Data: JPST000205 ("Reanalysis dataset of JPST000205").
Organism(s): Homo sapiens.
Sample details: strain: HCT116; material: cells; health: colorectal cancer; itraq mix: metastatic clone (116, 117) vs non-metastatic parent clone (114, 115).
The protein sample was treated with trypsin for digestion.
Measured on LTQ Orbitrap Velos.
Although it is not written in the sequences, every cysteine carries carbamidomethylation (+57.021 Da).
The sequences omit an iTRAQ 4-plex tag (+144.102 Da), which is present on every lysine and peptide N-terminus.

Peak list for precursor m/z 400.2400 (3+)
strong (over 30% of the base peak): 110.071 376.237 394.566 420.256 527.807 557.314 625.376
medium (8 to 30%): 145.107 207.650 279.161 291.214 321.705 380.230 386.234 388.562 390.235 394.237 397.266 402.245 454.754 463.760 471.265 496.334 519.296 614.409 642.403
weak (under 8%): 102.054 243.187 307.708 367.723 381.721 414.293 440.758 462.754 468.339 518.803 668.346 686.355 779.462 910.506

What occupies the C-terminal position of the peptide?
That is lysine (K).

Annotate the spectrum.
y1 = 291.214, y2 = 420.256, y3 = 557.314, y3(2+) = 279.161, y4 = 686.355, y6(2+) = 471.265, b2 = 414.293, b2(2+) = 207.650, b4 = 642.403, b4(2+) = 321.705, b5 = 779.462, b5(2+) = 390.235, b6(2+) = 454.754, y2-H2O = 402.245, y4-H2O = 668.346, y6-NH3(2+) = 462.754, b2-NH3 = 397.266, b3-NH3 = 496.334, b4-NH3 = 625.376, b5-NH3(2+) = 381.721, a4 = 614.409, p-H2O(3+) = 394.237, p-NH3(3+) = 394.566, imm(E) = 102.054, imm(H) = 110.071, whole tag = 145.107

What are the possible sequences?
{"LRVEHEK": "firm, 99%"}

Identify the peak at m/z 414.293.
The ion b2 accounts for m/z 414.293: the first 2 residues (LR), charge 1+.